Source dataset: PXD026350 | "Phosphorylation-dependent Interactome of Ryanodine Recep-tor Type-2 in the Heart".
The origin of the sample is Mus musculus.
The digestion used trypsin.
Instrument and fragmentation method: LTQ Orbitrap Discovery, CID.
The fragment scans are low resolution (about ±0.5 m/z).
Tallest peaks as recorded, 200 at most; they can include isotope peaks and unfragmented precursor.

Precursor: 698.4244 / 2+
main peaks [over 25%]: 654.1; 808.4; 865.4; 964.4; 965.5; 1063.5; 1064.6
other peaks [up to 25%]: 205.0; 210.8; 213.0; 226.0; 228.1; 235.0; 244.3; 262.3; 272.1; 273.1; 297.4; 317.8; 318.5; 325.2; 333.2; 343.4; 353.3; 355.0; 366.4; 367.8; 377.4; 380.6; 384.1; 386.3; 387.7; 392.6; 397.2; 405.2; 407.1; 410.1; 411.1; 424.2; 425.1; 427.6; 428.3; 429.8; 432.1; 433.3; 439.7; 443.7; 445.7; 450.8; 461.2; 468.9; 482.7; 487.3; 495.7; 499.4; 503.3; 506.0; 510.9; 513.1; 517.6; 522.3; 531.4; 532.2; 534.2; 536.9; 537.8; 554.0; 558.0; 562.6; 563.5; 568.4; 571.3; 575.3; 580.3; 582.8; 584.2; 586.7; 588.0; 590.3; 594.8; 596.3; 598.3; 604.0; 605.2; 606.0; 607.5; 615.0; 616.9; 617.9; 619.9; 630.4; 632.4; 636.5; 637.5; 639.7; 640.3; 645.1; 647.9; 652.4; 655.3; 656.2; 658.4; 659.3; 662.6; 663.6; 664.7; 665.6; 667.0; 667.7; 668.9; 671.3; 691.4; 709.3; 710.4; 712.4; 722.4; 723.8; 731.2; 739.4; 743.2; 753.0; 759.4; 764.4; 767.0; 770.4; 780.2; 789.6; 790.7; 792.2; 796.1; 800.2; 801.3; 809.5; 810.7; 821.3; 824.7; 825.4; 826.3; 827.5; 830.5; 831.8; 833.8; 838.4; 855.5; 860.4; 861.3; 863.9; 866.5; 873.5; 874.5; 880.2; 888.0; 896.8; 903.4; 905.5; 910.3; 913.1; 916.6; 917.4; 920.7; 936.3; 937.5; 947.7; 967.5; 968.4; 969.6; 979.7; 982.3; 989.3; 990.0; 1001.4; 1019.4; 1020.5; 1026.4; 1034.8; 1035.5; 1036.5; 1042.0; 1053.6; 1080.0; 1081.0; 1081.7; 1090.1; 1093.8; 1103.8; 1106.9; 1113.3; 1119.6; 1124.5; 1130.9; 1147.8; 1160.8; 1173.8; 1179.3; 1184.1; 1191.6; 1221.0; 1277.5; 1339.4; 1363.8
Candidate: (cam)-TLRPALVGVVKDA
Reliability: 85%
Could also be: nothing close
Chemical formula: C62H110N18O18
Calculated mass: 1394.8245 Da
Matched intensity: 69%
Cleavages seen: 9 of 12
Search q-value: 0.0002
Organism: Mus musculus
Neutral mass: 1394.834 Da
Order not shown by the fragments: T1-L2, P4-A5, K11-D12
Explained peaks: 333.2 (y3) | 432.1 (y4) | 800.2 (y8) | 968.4 (y10) | 1124.5 (y11) | 428.3 (b3) | 596.3 (b5) | 709.3 (b6) | 808.4 (b7) | 865.4 (b8) | 433.3 (b8++) | 964.4 (b9) | 1063.5 (b10) | 654.1 (b12++) | 936.3 (a9) | 1035.5 (a10) | 710.4 (b6 13C) | 801.3 (y8 13C) | 809.5 (b7 13C) | 866.5 (b8 13C) | 965.5 (b9 13C) | 969.6 (y10 13C) | 1064.6 (b10 13C)